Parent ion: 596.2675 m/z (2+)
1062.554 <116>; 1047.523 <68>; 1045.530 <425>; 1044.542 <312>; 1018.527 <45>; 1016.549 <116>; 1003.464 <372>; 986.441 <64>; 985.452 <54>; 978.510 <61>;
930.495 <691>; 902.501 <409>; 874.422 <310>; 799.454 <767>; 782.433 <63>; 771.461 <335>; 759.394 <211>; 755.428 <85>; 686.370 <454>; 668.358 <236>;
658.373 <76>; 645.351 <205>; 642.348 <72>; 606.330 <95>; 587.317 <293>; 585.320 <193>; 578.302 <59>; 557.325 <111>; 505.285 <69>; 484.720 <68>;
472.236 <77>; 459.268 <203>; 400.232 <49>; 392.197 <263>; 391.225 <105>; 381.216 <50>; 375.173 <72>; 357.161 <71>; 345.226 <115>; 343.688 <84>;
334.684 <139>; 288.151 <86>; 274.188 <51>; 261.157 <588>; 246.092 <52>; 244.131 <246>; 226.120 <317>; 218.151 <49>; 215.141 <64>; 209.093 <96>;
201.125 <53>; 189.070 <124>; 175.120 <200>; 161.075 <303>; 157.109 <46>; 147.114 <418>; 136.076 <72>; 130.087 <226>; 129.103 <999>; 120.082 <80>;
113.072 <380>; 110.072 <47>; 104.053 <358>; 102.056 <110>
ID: GMEDNWNAVR
Conf.: confident, 99%
Modifications: none; Chemical formula: C49H74N16O17S; Calculated mass: 1190.5139 Da; Precursor mass error: +5.5 ppm; Share of listed intensity explained: 22%; From protein: BREX system P-loop protein BrxC (DEACI_0022, A0A8S0WR72); Protein positions: 333-342; Taxon: Acididesulfobacillus acetoxydans; Measured neutral mass: 1190.520 Da; Order not shown by the fragments: G1-M2
Peak annotations: y1 = 175.120; y2 = 274.188; y3 = 345.226; y4 = 459.268; y5 = 645.351; y6 = 759.394; y7 = 874.422; y8 = 1003.464; b2 = 189.070; y1-H2O = 157.109; y8-H2O = 985.452; y8-NH3 = 986.441; a2 = 161.075; imm E = 102.056; imm M = 104.053
Probably mixed in: RMPSITLMNK (2+), giving y1 = 147.114; y2 = 261.157; b2 = 288.151; y3 = 392.197; b4 = 472.236; y4 = 505.285; b5 = 585.320; y5 = 606.330; b6 = 686.370; b7 = 799.454; b8 = 930.495; b9 = 1044.542

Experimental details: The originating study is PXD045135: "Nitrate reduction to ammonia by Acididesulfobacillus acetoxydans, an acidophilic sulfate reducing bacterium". Sample from Acididesulfobacillus acetoxydans. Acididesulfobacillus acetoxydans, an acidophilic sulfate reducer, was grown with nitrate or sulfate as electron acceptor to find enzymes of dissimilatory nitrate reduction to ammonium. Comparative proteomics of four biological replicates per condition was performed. Sample conditions: strain: DSM 29876; material: cells; medium: anoxic basal medium with glycerol and yeast extract; time: mid-exponential phase; treatment: nitrate as electron acceptor (20 mM nitrate). Proteins were digested with trypsin. Spectra were acquired by HCD fragmentation; the instrument was Orbitrap Exploris 480.